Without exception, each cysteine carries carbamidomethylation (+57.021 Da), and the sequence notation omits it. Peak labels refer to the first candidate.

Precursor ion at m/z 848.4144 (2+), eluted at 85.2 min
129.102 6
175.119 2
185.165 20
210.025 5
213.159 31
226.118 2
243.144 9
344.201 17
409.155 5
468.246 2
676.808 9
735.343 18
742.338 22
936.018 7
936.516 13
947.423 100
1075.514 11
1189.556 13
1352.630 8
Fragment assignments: 175.119 = y1 | 185.165 = a2 | 213.159 = b2 | 243.144 = int(NK) | 344.201 = b3 | 409.155 = int(MYN) | 676.808 = y11++ | 735.343 = y6 | 742.338 = y12++ | 947.423 = y8 | 1075.514 = y9 | 1189.556 = y10 | 1352.630 = y11
Possible sequences:
1) VIMYNKPDGEICTR: confident, 99%
Modified residues: only the fixed ones | Calculated monoisotopic mass: 1694.8120 Da | Bond coverage: 7 of 13 | Source protein: Pseudouridine synthase (rluB, A0A140FWP7) | Species: Pseudomonas putida | Stretches of unproven order: V1-I2, P7-D8, G9-T13

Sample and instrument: The origin of the sample is Pseudomonas putida KT2440. Recorded for this sample: strain: PaW85 (KT2440 isogenic); material: whole cells; genotype: rluA deletion; medium: M9 glucose + casamino acids; time: mid-log phase. Proteolysis: trypsin. The peptides were measured on LTQ Orbitrap XL.